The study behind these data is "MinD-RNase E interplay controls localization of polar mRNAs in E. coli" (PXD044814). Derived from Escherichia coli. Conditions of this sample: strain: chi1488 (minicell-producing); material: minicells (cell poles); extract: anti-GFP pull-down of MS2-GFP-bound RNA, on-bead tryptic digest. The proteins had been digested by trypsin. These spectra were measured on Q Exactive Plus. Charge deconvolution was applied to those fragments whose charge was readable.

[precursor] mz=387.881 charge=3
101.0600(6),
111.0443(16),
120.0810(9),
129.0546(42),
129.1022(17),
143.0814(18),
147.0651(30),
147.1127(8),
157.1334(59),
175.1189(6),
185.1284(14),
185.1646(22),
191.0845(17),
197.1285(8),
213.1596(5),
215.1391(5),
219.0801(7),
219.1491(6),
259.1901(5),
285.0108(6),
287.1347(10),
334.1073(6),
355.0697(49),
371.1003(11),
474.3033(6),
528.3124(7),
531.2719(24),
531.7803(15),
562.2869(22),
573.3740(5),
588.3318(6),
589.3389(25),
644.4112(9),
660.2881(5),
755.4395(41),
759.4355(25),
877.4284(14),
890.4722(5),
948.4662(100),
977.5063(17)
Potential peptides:
* ALSMDAVQKAK (secure)
Elemental formula: C49H88N14O16S | Monoisotopic mass: 1160.6223 Da | Cleavages seen: 7 of 10
Peak identities: 147.1127 y1; 474.3033 y4; 573.3740 y5; 644.4112 y6; 759.4355 y7; 890.4722 y8; 977.5063 y9; 185.1284 b2; 129.1022 y1-H2O; 157.1334 a2; 334.1073 internal SMD